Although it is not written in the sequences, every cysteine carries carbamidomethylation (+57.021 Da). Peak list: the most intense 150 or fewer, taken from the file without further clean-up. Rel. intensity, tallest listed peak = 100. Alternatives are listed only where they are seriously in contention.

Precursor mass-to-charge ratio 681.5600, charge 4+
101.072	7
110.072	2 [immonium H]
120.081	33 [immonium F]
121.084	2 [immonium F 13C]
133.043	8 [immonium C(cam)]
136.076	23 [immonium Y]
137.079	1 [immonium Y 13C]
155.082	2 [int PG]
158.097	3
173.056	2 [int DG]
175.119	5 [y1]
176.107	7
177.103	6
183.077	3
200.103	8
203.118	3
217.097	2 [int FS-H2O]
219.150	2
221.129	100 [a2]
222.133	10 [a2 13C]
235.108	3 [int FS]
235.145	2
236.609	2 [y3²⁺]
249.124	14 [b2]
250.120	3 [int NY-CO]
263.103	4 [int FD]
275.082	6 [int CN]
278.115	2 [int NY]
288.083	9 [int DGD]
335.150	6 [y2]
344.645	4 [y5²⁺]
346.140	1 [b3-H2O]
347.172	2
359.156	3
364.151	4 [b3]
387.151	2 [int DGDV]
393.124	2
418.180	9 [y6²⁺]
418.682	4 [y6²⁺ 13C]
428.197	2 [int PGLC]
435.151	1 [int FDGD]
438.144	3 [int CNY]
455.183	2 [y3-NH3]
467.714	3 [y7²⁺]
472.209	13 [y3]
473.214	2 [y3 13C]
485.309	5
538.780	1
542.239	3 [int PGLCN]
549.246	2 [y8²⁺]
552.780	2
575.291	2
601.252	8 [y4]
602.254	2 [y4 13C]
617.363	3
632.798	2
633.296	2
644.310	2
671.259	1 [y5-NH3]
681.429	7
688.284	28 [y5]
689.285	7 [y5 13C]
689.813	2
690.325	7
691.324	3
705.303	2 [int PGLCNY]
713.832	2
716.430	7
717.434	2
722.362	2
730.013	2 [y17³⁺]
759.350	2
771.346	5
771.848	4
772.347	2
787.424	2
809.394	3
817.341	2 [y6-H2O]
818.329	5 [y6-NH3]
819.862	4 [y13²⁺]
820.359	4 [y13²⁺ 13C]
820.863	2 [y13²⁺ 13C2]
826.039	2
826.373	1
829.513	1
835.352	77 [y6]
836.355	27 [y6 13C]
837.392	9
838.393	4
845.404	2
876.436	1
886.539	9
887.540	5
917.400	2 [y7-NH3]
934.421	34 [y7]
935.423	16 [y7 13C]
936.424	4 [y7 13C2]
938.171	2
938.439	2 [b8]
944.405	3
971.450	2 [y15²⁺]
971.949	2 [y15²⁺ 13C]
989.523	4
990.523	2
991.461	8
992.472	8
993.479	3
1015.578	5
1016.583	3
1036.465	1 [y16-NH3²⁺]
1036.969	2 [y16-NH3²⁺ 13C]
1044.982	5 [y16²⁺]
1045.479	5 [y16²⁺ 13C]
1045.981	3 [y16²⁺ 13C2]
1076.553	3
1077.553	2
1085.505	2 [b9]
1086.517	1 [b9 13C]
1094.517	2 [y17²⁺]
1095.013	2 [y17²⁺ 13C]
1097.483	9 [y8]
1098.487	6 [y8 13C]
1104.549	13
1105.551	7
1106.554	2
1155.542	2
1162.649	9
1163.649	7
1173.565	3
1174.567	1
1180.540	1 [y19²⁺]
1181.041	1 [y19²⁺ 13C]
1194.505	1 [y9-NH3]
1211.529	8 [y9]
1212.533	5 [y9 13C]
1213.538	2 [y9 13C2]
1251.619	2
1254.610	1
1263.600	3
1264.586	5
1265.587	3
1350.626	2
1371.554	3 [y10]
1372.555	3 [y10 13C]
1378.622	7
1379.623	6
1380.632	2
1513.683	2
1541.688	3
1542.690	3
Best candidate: TFDGDVFRFPGLCNYVFSEHCR, near certain
Mods: only the fixed ones
Chemical formula: C122H171N33O35S2
Calculated monoisotopic mass: 2722.2057 Da
Mass error: +1.9 ppm
Share of listed intensity explained: 68%
Cleavages seen: 17 of 21
From protein: Mucin-5B (MUC5B, Q9HC84)
Residues: 87-108
Taxon: Homo sapiens
Neutral mass: 2722.211 Da

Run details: The sample analysed here came from Homo sapiens. The sample: material: stimulated saliva; extract: LysC and trypsin digest; method: nano-LC C18 reversed phase, Q Exactive HF, top12 DDA HCD. Proteins were proteolysed with trypsin. Note that fragmentation was by HCD.